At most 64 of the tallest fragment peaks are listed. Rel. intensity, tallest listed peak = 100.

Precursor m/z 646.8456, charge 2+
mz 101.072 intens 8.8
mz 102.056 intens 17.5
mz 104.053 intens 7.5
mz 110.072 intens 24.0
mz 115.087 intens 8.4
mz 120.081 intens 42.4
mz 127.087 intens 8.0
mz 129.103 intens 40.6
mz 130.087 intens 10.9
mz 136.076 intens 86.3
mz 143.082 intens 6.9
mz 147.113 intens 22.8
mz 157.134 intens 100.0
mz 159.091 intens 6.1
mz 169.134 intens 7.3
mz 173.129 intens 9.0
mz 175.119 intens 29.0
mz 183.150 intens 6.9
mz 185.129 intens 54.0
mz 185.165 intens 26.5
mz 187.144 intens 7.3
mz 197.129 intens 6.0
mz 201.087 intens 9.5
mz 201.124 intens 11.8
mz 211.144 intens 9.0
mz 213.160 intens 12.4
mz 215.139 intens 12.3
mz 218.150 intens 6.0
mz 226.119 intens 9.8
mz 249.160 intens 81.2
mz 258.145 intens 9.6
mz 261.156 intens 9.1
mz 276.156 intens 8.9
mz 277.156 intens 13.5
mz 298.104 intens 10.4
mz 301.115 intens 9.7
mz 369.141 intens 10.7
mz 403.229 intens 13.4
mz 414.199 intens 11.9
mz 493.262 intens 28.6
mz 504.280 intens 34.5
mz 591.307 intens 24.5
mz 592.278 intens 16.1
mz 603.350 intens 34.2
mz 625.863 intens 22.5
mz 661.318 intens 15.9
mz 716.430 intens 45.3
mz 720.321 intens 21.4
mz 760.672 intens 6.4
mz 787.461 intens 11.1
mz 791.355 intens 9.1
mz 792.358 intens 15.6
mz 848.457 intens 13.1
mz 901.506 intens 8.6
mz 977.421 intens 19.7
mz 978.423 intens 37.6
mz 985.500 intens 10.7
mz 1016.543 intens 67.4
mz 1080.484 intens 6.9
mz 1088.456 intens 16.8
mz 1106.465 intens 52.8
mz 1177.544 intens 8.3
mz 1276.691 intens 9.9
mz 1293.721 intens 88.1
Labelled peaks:
147.113: y(1)+
218.150: y(2)+
403.229: y(4)+
504.280: y(5)+
603.350: y(6)+
716.430: y(7)+
787.461: y(8)+
901.506: y(9)+
1016.543: y(10)+
277.156: b(2)+
129.103: y(1)-H2O+
130.087: y(1)-NH3+
201.124: y(2)-NH3+
249.160: a(2)+
258.145: int. VTG
301.115: int. DNA
414.199: int. IDNA
101.072: imm(Q)
136.076: imm(Y)
Putative peptide: YIDNALVTGQAK (near certain, 99%)
Mods: none; Precursor mass error: -0.4 ppm; Bond coverage: 9 of 11; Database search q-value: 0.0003; Residues whose order the peaks leave open: Y1-I2, G9-Q10

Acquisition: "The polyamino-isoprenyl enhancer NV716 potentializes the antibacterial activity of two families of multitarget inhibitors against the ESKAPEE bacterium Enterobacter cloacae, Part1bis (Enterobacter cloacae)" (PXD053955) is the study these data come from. Species of origin: Enterobacter cloacae. Sample conditions: strain: ATCC 23355; material: cell lysate; extract: streptavidin enrichment of click-labelled proteins. Digestion: trypsin. MS instrument: Q Exactive Plus. Multiply charged fragments may be listed at their singly charged m/z, since the data were charge-deconvoluted.